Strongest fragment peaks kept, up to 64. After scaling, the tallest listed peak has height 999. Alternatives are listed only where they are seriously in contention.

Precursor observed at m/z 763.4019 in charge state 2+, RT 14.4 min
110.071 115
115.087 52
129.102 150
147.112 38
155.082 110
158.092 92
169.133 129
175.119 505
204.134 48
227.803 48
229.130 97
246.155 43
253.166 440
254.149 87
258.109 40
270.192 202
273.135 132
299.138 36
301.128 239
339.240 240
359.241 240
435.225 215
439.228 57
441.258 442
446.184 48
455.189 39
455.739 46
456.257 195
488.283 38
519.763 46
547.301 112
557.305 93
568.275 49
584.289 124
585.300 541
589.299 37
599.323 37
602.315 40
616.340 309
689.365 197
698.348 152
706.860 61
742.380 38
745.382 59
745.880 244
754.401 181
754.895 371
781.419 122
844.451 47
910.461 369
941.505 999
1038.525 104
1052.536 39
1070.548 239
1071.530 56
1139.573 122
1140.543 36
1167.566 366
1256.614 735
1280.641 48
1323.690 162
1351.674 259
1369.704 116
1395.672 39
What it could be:
1) IRGEEPVEQELAR	99%
PTMs: none | Molecular formula: C64H108N20O23 | Error: -0.2 ppm | Explained intensity: 71% | Bond coverage: 11 of 12 | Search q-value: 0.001
Interpreted peaks: 158.092 y(1)-NH3, 175.119 y(1), 229.130 y(2)-NH3, 246.155 y(2), 253.166 b(2)-NH3, 258.109 internal EQ, 270.192 b(2), 359.241 y(3), 439.228 b(4)-NH3, 455.739 b(8)++, 456.257 b(4), 488.283 y(4), 519.763 b(9)++, 557.305 a(5), 568.275 b(5)-NH3, 584.289 b(10)++, 585.300 b(5), 616.340 y(5), 698.348 y(12)-NH3++, 706.860 y(12)++, 745.382 y(6), 754.401 precursor-H2O++, 754.895 precursor-NH3++, 781.419 b(7), 844.451 y(7), 910.461 b(8), 941.505 y(8), 1038.525 b(9), 1052.536 y(9)-H2O, 1070.548 y(9), 1139.573 a(10), 1167.566 b(10), 1256.614 y(11), 1280.641 b(11), 1323.690 a(12), 1351.674 b(12), 1395.672 y(12)-NH3

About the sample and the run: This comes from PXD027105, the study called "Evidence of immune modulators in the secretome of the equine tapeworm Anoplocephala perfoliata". Proteins were cut into peptides with trypsin. Instrument used: Q Exactive HF.